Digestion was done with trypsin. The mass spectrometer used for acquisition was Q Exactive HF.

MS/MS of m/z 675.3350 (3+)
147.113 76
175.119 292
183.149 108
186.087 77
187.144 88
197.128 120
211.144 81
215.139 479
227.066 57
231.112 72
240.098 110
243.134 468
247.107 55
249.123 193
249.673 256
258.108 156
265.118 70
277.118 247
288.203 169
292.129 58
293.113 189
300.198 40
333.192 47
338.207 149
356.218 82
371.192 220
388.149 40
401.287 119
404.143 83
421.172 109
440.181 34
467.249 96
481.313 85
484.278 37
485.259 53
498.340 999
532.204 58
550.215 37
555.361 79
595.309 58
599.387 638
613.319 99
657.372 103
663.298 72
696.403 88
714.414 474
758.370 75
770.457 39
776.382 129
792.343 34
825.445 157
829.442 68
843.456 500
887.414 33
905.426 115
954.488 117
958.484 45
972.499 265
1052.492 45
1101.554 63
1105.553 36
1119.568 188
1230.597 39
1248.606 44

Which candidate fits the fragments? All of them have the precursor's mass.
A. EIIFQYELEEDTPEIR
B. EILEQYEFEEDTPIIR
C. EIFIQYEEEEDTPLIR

B (EILEQYEFEEDTPIIR). Compare the matched b and y ions: 6 for A, 19 for B and 14 for C.

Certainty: secure
Ions assigned: 175.12 -> y1, 183.15 -> internal-PI-CO, 211.14 -> internal-PI, 215.14 -> a2, 240.10 -> internal-EQ-H2O, 243.13 -> b2, 249.12 -> internal-EF-CO, 249.67 -> y4++, 258.11 -> internal-EQ, 265.12 -> internal-YE-CO, 277.12 -> internal-EF, 288.20 -> y2, 292.13 -> internal-QY, 293.11 -> internal-YE, 300.20 -> y5++, 338.21 -> b3-H2O, 356.22 -> b3, 371.19 -> internal-LEQ, 401.29 -> y3, 421.17 -> internal-EQY, 440.18 -> internal-YEF, 467.25 -> b4-H2O, 481.31 -> y4-NH3, 484.28 -> internal-ILEQ, 485.26 -> b4, 498.34 -> y4, 550.22 -> internal-EQYE, 595.31 -> b5-H2O, 599.39 -> y5, 613.32 -> b5, 696.40 -> y6-H2O, 714.41 -> y6, 758.37 -> b6-H2O, 776.38 -> b6, 825.45 -> y7-H2O, 843.46 -> y7, 887.41 -> b7-H2O, 905.43 -> b7, 954.49 -> y8-H2O, 972.50 -> y8, 1052.49 -> b8, 1101.55 -> y9-H2O, 1119.57 -> y9, 1230.60 -> y10-H2O, 1248.61 -> y10